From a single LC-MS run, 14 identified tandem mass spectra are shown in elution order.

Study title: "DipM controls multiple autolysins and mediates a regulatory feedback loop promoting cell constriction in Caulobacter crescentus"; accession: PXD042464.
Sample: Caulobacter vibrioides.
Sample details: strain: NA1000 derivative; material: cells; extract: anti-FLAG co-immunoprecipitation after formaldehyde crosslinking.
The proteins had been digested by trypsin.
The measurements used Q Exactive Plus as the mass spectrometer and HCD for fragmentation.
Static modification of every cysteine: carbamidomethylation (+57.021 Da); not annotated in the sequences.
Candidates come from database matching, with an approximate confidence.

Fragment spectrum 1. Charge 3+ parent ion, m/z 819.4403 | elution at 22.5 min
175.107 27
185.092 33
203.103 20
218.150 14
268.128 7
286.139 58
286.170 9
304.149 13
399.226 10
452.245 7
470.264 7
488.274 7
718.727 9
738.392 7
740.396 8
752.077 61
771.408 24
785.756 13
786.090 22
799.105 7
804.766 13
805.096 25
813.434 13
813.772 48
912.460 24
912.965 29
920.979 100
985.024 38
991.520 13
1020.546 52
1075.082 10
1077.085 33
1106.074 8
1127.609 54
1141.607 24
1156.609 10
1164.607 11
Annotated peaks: 218.15 (y2), 920.98 (y17^2), 985.02 (y18^2), 1020.55 (y19^2), 1077.09 (y20^2), 1127.61 (y21^2), 752.08 (y21^3), 785.76 (y22^3), 203.10 (b2), 304.15 (b3), 488.27 (b5), 912.46 (y17-17^2), 185.09 (b2-18), 286.14 (b3-18), 399.23 (b4-18), 470.26 (b5-18), 175.11 (a2), 813.43 (precursor-18^3), 813.77 (precursor-17^3), 786.09 (y22^3 iso1), 912.97 (y17-17^2 iso1)
Leading candidate: TTTLAKPAIRPARPEFSSGPCAK (90%)

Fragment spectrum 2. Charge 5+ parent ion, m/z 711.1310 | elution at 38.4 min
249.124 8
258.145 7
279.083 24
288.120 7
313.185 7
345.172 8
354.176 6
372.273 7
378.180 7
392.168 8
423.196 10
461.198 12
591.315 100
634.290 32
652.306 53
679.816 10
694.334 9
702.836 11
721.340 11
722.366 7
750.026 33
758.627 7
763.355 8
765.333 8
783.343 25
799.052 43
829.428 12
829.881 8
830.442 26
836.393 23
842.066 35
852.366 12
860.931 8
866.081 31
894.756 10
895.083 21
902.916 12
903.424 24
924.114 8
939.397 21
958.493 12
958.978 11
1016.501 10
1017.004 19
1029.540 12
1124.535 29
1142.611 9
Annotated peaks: 591.32 (y5), 763.36 (y7), 958.98 (y17^2), 1016.50 (y18^2), 1124.54 (y20^2), 750.03 (y20^3), 799.05 (y21^3), 842.07 (y22^3), 894.76 (y24^3), 423.20 (b4), 652.31 (b7), 783.34 (b8), 634.29 (b7-18), 765.33 (b8-18), 852.37 (b9-18), 939.40 (b10-18), 258.15 (a3), 288.12 (internal-SAE), 895.08 (y24^3 iso1), 1017.00 (y18^2 iso1)
Leading candidate: DGIHGATMSSAEFSEDSEEKRPTVQVGDPFAEK (90%)

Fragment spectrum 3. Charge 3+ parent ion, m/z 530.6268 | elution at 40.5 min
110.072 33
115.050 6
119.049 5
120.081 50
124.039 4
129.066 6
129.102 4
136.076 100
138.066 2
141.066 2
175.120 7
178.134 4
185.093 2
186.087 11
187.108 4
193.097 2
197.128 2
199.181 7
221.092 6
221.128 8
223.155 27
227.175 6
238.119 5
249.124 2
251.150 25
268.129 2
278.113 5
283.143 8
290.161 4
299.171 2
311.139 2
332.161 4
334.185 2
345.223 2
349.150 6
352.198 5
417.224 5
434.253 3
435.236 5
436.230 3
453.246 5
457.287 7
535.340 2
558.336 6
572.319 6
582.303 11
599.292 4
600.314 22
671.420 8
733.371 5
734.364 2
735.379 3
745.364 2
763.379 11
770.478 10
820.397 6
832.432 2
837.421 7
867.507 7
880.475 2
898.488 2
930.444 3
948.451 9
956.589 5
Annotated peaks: 175.12 (y1), 457.29 (y4), 558.34 (y5), 671.42 (y6), 956.59 (y9), 535.34 (y10^2), 115.05 (b2), 278.11 (internal-GGY), 136.08 (immonium Y)
Leading candidate: GGEGGYLSVVLTPGKR (99%)

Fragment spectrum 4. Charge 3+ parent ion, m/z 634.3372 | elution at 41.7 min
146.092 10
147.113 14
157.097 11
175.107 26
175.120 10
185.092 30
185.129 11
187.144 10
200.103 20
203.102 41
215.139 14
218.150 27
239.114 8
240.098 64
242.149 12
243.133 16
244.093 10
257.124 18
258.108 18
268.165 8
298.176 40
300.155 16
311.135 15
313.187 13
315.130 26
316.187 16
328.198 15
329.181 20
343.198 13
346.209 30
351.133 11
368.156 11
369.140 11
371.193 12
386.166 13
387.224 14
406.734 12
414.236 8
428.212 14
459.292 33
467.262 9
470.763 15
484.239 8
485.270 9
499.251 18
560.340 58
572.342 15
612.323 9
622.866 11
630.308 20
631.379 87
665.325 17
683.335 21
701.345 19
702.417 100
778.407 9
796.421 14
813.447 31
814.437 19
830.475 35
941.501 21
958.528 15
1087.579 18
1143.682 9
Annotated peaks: 147.11 (y1), 218.15 (y2), 346.21 (y3), 459.29 (y4), 560.34 (y5), 631.38 (y6), 702.42 (y7), 830.48 (y8), 958.53 (y9), 1087.58 (y10), 203.10 (b2), 316.19 (b3), 387.22 (b4), 630.31 (b6), 701.35 (b7), 814.44 (b8), 328.20 (y3-18), 329.18 (y3-17), 343.20 (y7-17^2), 813.45 (y8-17), 406.73 (y8-18^2), 941.50 (y9-17), 470.76 (y9-18^2), 185.09 (b2-18), 298.18 (b3-18), 683.34 (b7-18), 796.42 (b8-18), 175.11 (a2), 185.13 (internal-IA), 187.14 (internal-TI-28), 200.10 (internal-AQ), 215.14 (internal-TI), 240.10 (internal-EQ-18), 242.15 (internal-LQ), 243.13 (internal-LE), 244.09 (internal-QD), 257.12 (internal-QQ), 258.11 (internal-EQ), 300.16 (internal-DAL), 313.19 (internal-IAQ), 315.13 (internal-AQD), 368.16 (internal-EQQ-18), 371.19 (internal-LEQ), 386.17 (internal-EQQ), 414.24 (internal-TIAQ), 428.21 (internal-IAQD), 499.25 (internal-LEQQ)
Leading candidate: TTIAQDALEQQAATLQAK (99%)

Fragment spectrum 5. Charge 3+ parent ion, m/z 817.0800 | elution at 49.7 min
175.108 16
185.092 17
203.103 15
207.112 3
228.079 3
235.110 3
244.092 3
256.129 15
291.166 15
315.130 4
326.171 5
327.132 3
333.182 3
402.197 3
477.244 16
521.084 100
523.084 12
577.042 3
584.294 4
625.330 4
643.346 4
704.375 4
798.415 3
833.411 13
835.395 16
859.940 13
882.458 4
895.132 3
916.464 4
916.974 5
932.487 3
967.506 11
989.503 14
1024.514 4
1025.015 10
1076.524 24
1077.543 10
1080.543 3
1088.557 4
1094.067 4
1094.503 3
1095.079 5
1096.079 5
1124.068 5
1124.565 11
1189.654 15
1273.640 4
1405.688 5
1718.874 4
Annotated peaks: 291.17 (y3), 477.24 (y4), 704.38 (y6), 833.41 (y7), 932.49 (y8), 989.50 (y9), 1076.52 (y10), 1405.69 (y13), 1718.87 (y17), 859.94 (y17^2), 916.46 (y18^2), 1024.51 (y20^2), 1088.56 (y21^2), 1124.07 (y22^2), 203.10 (b2), 402.20 (b4), 1273.64 (y12-17), 185.09 (b2-18), 256.13 (b3-18), 175.11 (a2), 244.09 (internal-QD), 315.13 (internal-AQD), 916.97 (y18^2 iso1), 1124.57 (y22^2 iso1)
Leading candidate: TTAQDTIGAGKDTLSGVENLWGSK (99%)

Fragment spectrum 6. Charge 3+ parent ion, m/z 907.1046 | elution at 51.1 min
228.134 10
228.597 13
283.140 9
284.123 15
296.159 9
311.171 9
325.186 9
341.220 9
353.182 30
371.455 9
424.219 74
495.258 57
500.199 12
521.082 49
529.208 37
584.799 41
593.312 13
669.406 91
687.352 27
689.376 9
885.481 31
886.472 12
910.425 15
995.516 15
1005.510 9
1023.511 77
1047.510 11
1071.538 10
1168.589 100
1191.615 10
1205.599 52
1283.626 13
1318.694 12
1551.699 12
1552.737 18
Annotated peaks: 669.41 (y7), 885.48 (y9), 1071.54 (y11), 1168.59 (y12), 584.80 (y12^2), 1283.63 (y13), 593.31 (b6), 910.43 (b9), 1023.51 (b10), 1191.62 (b12), 1551.70 (b16), 1005.51 (b10-18), 995.52 (a10), 228.13 (internal-GLG), 283.14 (internal-PAGG), 284.12 (internal-PGE), 500.20 (internal-PGETD), 529.21 (internal-PAGGMD)
Leading candidate: HGLGDISTELPAGGMDPGETDPIAAAAR (90%)

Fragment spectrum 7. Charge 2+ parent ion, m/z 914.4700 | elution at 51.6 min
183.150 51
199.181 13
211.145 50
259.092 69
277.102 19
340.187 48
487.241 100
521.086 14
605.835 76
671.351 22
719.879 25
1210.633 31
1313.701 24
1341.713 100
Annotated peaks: 277.10 (y2), 487.24 (y4), 605.84 (b10^2), 1341.71 (b11), 671.35 (b11^2), 719.88 (b12^2), 259.09 (y2-18), 199.18 (a2), 1313.70 (a11), 183.15 (internal-PL-28), 211.15 (internal-PL), 340.19 (internal-PLE)
Leading candidate: LIDHRLELYGMPLEE (90%)

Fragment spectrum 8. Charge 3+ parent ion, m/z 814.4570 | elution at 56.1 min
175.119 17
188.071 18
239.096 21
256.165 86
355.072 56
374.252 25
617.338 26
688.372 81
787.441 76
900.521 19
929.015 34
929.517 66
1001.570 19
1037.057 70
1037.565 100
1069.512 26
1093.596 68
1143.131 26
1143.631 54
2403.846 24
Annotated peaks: 175.12 (y1), 374.25 (y3), 617.34 (y5), 688.37 (y6), 787.44 (y7), 900.52 (y8), 1001.57 (y9), 929.02 (y17^2), 1037.06 (y19^2), 1093.60 (y20^2), 1143.13 (y21^2), 256.17 (b3), 929.52 (y17^2 iso1), 1037.57 (y19^2 iso1), 1143.63 (y21^2 iso1)
Leading candidate: GVVITDVRPLADGFTIVAQDAKR (99%)

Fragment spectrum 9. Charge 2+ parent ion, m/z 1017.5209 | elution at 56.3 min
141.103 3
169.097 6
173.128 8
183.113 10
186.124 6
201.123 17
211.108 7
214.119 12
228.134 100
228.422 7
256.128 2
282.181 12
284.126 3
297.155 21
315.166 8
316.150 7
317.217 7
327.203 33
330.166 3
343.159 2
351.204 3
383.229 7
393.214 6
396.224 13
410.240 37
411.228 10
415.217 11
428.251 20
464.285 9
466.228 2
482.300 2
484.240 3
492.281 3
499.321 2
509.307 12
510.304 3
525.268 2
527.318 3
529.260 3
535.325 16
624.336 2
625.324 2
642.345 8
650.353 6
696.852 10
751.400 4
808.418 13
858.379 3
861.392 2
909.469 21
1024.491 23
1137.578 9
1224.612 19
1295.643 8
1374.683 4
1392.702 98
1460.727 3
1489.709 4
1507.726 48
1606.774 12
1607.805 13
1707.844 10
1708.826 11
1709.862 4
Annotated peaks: 317.22 (y3), 464.29 (y4), 535.33 (y5), 650.35 (y6), 751.40 (y7), 808.42 (y8), 909.47 (y9), 1024.49 (y10), 1137.58 (y11), 1224.61 (y12), 1295.64 (y13), 1392.70 (y14), 696.85 (y14^2), 1507.73 (y15), 1707.84 (y17), 228.13 (b2), 327.20 (b3), 428.25 (b4), 527.32 (b5), 642.35 (b6), 1374.68 (y14-18), 1489.71 (y15-18), 211.11 (b2-17), 410.24 (b4-18), 411.23 (b4-17), 509.31 (b5-18), 624.34 (b6-18), 625.32 (b6-17), 499.32 (a5), 141.10 (internal-PA-28), 169.10 (internal-PA), 173.13 (internal-VT-28), 183.11 (internal-VT-18), 186.12 (internal-NV-28), 201.12 (internal-VT), 214.12 (internal-NV), 256.13 (internal-PAS), 284.13 (internal-DPA), 297.16 (internal-NVT-18), 315.17 (internal-NVT), 316.15 (internal-TVD), 330.17 (internal-IDT), 415.22 (internal-VTVD), 484.24 (internal-PASID)
Leading candidate: INVTVDPASIDTGTDAFGLK (99%)

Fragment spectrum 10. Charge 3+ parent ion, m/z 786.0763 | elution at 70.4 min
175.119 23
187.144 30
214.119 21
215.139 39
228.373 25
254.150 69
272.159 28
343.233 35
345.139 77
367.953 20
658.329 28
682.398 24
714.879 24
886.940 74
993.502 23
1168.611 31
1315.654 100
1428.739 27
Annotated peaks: 175.12 (y1), 682.40 (y6), 1168.61 (y10), 1315.65 (y11), 658.33 (y11^2), 1428.74 (y12), 714.88 (y12^2), 886.94 (y16^2), 993.50 (y18^2), 215.14 (b2), 272.16 (b3), 254.15 (b3-18), 187.14 (a2), 214.12 (internal-VN), 345.14 (internal-SDAA)
Leading candidate: LTGVNVSDAAIFDELEHAVVTR (90%)

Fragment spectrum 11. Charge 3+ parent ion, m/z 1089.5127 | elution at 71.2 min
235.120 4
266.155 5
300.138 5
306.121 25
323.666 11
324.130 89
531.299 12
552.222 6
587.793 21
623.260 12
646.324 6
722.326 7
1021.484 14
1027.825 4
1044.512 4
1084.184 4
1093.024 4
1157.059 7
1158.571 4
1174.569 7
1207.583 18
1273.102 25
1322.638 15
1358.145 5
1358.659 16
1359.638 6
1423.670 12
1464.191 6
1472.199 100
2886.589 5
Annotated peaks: 531.30 (y4), 266.16 (y4^2), 646.32 (y5), 323.67 (y5^2), 1174.57 (y10), 587.79 (y10^2), 1093.02 (y20^2), 1157.06 (y22^2), 1207.58 (y23^2), 1273.10 (y24^2), 1322.64 (y25^2), 1358.15 (y26^2), 1423.67 (y27^2), 1472.20 (y28^2), 324.13 (b3), 552.22 (b5), 623.26 (b6), 722.33 (b7), 306.12 (b3-18), 235.12 (internal-HP), 300.14 (internal-PMA)
Leading candidate: DAHPMAVMTGAVGALSAFYSDSINVDDARER (90%)

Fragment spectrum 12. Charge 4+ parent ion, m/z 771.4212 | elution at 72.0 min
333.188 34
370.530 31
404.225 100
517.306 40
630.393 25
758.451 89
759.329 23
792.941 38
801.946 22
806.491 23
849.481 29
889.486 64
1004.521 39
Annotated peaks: 333.19 (y3), 404.23 (y4), 517.31 (y5), 630.39 (y6), 758.45 (y8), 889.49 (y9), 1004.52 (y10), 806.49 (b7), 801.95 (b15^2), 792.94 (b15-18^2), 849.48 (b16-18^2)
Leading candidate: KIVTHQVPEVLEGATIYSLDMGALLAGTR (90%)

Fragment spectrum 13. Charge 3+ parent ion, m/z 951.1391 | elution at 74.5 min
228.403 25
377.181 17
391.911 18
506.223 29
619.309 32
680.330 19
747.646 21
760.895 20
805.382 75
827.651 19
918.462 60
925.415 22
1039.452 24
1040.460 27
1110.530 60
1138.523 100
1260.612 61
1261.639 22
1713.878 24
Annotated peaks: 377.18 (y3), 506.22 (y4), 619.31 (y5), 805.38 (y6), 918.46 (y7), 1260.61 (y10), 1713.88 (y15), 925.42 (b7), 1039.45 (b8), 1138.52 (b9), 1110.53 (a9), 1040.46 (b8 iso1)
Leading candidate: DRTNYFQNVPTAALDQVLWLESDR (90%)

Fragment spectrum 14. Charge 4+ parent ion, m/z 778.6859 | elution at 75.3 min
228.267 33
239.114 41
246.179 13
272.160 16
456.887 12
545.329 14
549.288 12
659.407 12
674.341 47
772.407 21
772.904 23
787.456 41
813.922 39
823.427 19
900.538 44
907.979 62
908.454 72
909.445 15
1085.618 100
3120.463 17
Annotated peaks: 246.18 (y2), 545.33 (y5), 787.46 (y7), 900.54 (y8), 1085.62 (y10), 239.11 (b2), 674.34 (b12^2), 772.41 (b14^2), 907.98 (b17^2), 813.92 (b15-18^2), 272.16 (internal-TLG), 772.90 (b14^2 iso1)
Leading candidate: THWNAANIKPVDPVTLGLVGQLELDALVK (90%)